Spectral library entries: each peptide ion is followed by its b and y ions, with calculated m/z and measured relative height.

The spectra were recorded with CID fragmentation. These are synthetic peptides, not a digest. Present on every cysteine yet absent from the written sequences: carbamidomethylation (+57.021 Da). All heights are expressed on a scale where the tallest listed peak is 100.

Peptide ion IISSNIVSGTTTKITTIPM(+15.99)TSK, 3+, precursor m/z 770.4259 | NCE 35
<pre>
1042.051 100 y20++
841.456 20 y16++
758.933 18 b15++
579.281 12 y5
894.460 12 y8
748.405 11 y14++
791.921 9 y15++
793.412 7 y7
708.409 6 b14++
897.998 6 y17++
998.535 6 y19++
727.435 5 b7
865.999 5 b17++
628.366 4 b6
692.365 4 y6
809.457 4 b16++
227.175 3 b2
618.847 3 y11++
651.867 3 b13++
955.019 3 y18++
515.282 2 b5
568.323 2 y10++
669.371 2 y12++
719.895 2 y13++
972.536 2 b10
1007.544 2 y9
1038.567 2 b20++
1073.584 2 b11
1098.593 2 y21++
1302.726 2 b13
447.734 1 y8++
814.467 1 b8
1082.083 1 b21++
</pre>

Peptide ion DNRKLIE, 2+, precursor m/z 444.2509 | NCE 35
<pre>
386.737 100 y6++
370.724 64 b6++
148.060 21 y1
740.441 17 b6
261.145 15 y2
627.357 12 b5
514.273 9 b4
314.182 6 b5++
230.077 2 b2
329.716 2 y5++
502.324 2 y4
658.425 2 y5
</pre>

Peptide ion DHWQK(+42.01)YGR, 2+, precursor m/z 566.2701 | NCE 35
<pre>
879.447 100 y6
253.093 52 b2
508.757 48 y7++
693.368 44 y5
439.172 28 b3
395.204 16 y3
737.337 10 b5
440.227 8 y6++
232.140 7 y2
900.400 7 b6
957.421 3 b7
175.119 2 y1
</pre>

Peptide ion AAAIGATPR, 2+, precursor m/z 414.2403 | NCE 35
<pre>
501.278 100 y5
327.203 43 b4
214.119 17 b3
343.203 17 y7++
444.257 15 y4
614.362 15 y6
373.219 11 y3
384.224 11 b5
685.399 10 y7
455.261 9 b6
272.172 7 y2
556.309 5 b7
143.081 4 b2
307.685 3 y6++
175.119 2 y1
378.722 1 y8++
</pre>

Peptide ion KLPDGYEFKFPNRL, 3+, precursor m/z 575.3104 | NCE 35
<pre>
741.872 100 y12++
798.414 46 y13++
635.833 20 y10++
499.299 19 y4
646.367 18 y5
461.269 10 y7++
803.393 9 b7
242.186 5 b2
796.915 5 b13++
613.316 4 b10++
693.346 4 y11++
950.462 4 b8
323.687 3 y5++
454.266 3 b4
525.790 3 y8++
539.782 3 b9++
774.462 3 y6
1078.557 3 b9
387.735 1 y6++
674.351 1 b6
921.531 1 y7
</pre>

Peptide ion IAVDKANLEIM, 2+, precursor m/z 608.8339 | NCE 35
<pre>
954.525 100 b9
534.308 75 b10++
477.766 50 b9++
263.142 25 y2
</pre>

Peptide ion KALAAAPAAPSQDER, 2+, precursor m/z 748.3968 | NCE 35
<pre>
970.459 100 y9
526.335 31 b6
1041.496 22 y10
731.332 15 y6
1112.533 12 y11
1192.632 12 b13
455.298 8 b5
694.425 7 b8
765.462 7 b9
1183.570 7 y12
304.162 6 y2
802.369 5 y7
384.261 4 b4
873.406 3 y8
623.388 2 b7
684.349 2 y14++
1296.654 2 y13
1367.691 2 y14
313.223 1 b3
437.207 1 y8++
485.733 1 y9++
1321.675 1 b14
</pre>

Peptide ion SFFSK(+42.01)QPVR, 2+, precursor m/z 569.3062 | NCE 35
<pre>
452.256 100 y7++
371.240 68 y3
499.299 45 y4
756.436 42 y6
767.372 40 b6
903.505 31 y7
963.493 17 b8
639.314 15 b5
669.404 15 y5
235.108 14 b2
382.176 12 b3
175.119 8 y1
469.208 6 b4
482.250 4 b8++
525.790 3 y8++
335.206 2 y5++
864.425 2 b7
274.187 1 y2
378.722 1 y6++
</pre>

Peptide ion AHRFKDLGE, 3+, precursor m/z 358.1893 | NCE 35
<pre>
463.254 100 b8++
434.743 35 b7++
501.262 28 y8++
148.060 27 y1
433.193 22 y4
378.201 18 b6++
209.103 9 b2
318.166 7 y3
205.082 6 y2
320.688 6 b5++
281.148 3 y5++
365.204 3 b3
561.288 3 y5
183.106 2 b3++
512.273 2 b4
</pre>

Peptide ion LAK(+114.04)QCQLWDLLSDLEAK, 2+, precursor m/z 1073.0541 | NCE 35
<pre>
1257.604 100 b9
1718.842 74 y14
1016.512 61 y16++
980.993 39 y15++
1003.531 34 y9
1189.610 31 y10
662.336 27 y6
427.266 24 b3
1483.773 19 b11
888.504 18 y8
956.498 17 b7
1570.805 17 b12
775.420 16 y7
1590.783 16 y13
1302.694 13 y11
1142.578 12 b8
843.414 11 b6
460.277 10 y4
575.304 10 y5
347.193 8 y3
742.390 8 b11++
1370.688 8 b10
715.356 7 b5
964.483 6 b15++
1685.832 6 b13
1927.958 6 b15
785.906 5 b12++
1430.753 5 y12
555.325 4 b4
715.880 4 y12++
859.925 4 y14++
1000.001 4 b16++
1798.916 4 b14
629.306 3 b9++
685.848 3 b10++
571.792 2 b8++
595.309 2 y10++
795.895 2 y13++
899.961 2 b14++
</pre>

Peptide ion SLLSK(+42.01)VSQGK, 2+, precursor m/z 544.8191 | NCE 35
<pre>
444.761 100 y8++
775.431 74 y7
419.225 55 y4
518.293 41 y5
888.515 41 y8
670.413 32 b6
885.504 26 b8
201.123 21 b2
314.207 18 b3
688.399 18 y6
204.134 17 y2
332.193 16 y3
757.445 14 b7
401.239 10 b4
571.345 10 b5
942.525 6 b9
388.219 3 y7++
501.303 3 y9++
344.703 1 y6++
</pre>

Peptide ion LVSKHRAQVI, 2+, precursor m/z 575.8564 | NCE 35
<pre>
510.309 100 b9++
723.426 98 y6
469.780 75 y8++
460.775 44 b8++
519.314 30 y9++
938.553 26 y8
586.367 17 y5
721.447 8 b6
426.264 7 y7++
428.287 6 b4
792.484 6 b7
920.542 6 b8
213.160 5 b2
851.521 5 y7
231.170 4 y2
300.192 4 b3
362.217 3 y6++
361.227 2 b6++
396.746 2 b7++
430.266 1 y4
</pre>